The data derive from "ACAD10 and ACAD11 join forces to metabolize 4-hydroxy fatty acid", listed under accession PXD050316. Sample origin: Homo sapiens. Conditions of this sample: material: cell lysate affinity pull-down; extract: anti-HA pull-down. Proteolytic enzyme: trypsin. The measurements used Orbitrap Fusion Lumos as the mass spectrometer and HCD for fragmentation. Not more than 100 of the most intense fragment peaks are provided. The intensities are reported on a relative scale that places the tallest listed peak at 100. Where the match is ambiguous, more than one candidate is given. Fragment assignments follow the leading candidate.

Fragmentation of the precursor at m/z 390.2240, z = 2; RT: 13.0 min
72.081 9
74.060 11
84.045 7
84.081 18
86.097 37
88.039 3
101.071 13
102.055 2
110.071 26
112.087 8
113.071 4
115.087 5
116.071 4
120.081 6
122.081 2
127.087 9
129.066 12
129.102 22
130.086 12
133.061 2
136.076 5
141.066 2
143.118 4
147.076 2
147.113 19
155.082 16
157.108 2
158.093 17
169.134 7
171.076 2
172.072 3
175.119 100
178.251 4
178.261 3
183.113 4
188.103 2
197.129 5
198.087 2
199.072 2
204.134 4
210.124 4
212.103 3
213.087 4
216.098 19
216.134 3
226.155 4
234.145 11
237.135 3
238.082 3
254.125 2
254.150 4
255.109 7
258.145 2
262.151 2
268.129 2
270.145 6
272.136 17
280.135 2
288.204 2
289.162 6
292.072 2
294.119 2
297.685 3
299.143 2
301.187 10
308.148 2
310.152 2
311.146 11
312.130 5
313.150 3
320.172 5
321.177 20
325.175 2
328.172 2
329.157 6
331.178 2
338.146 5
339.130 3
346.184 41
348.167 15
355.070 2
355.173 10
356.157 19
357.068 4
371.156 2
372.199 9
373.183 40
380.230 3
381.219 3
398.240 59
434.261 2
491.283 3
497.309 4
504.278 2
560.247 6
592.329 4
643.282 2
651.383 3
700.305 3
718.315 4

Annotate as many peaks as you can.
* 72.081 = immonium V
* 84.081 = immonium K-NH3
* 101.071 = a2
* 129.066 = b2
* 129.102 = y1-H2O
* 130.086 = y1-NH3
* 147.113 = y1
* 158.093 = a3
* 204.134 = y2
* 297.685 = y6²⁺
* 301.187 = y3
* 380.230 = y4-H2O
* 381.219 = prec-H2O²⁺
* 398.240 = y4
* 497.309 = y5
* 651.383 = y7

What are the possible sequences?
1) GAGPVPPGK	99%